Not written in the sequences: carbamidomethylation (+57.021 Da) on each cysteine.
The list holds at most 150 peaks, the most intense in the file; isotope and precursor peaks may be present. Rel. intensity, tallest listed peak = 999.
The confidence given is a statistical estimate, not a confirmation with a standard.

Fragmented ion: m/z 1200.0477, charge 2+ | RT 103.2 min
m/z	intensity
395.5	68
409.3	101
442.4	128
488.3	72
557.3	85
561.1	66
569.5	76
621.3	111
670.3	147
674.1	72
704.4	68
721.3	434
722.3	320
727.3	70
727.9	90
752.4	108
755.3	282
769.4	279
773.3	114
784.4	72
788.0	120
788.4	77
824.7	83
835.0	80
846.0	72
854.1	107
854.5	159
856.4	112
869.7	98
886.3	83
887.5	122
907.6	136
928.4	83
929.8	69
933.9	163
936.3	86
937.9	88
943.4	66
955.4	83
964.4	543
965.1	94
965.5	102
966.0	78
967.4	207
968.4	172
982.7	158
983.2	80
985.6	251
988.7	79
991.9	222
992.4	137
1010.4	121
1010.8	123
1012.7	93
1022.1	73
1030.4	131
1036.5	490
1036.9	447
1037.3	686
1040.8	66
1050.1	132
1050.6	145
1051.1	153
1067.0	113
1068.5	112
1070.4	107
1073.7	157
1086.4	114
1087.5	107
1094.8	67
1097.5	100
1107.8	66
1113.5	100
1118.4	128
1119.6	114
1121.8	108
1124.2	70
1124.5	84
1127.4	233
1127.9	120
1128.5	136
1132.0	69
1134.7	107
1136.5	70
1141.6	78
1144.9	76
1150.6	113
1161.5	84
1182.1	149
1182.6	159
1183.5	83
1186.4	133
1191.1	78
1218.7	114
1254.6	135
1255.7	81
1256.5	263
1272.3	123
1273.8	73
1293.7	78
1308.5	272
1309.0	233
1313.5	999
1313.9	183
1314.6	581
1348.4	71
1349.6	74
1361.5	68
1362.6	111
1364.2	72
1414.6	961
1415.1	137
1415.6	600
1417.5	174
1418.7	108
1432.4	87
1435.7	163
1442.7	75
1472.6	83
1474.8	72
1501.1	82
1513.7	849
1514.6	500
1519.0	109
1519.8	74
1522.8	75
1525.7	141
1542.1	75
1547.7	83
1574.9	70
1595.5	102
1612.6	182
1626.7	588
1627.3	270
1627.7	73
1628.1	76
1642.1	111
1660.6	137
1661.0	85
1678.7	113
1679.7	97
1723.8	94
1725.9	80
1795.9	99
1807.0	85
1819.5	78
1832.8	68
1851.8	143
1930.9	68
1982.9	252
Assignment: ISESPCVLVTGEYGWTANMER [high, 99%]
Formula: C103H159N27O35S2; Calculated monoisotopic mass: 2398.0933 Da; Error: -5.2 ppm; Intensity explained: 33%; Bond coverage: 11 of 20; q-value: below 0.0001; Precursor neutral mass: 2398.081 Da
Annotated peaks: 704.4 [y6-NH3], 721.3 [y6], 755.3 [b7-H2O], 773.3 [b7], 886.3 [b8], 943.4 [y16++], 964.4 [y8], 967.4 [b9-H2O], 985.6 [b9], 1068.5 [b10-H2O], 1127.4 [y9], 1191.1 [precursor-H2O++], 1254.6 [b12-H2O], 1255.7 [b12-H2O isotope], 1256.5 [y10], 1313.5 [y11], 1414.6 [y12], 1435.7 [b13], 1474.8 [b14-H2O], 1513.7 [y13], 1514.6 [y13 isotope], 1626.7 [y14], 1678.7 [b15], 1679.7 [b15 isotope], 1725.9 [y15], 1832.8 [b17-H2O], 1982.9 [y17]

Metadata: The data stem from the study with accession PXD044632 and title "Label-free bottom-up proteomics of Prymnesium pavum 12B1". Sampled organism(s): Prymnesium parvum. Sample conditions: strain: 12B1; material: lyophilized cell pellet; extract: tryptic peptides (urea/SDS lysate). The protease used was trypsin. The mass spectrometer used was Orbitrap Fusion, with CID as the fragmentation method. Fragment tolerance: 0.5 m/z.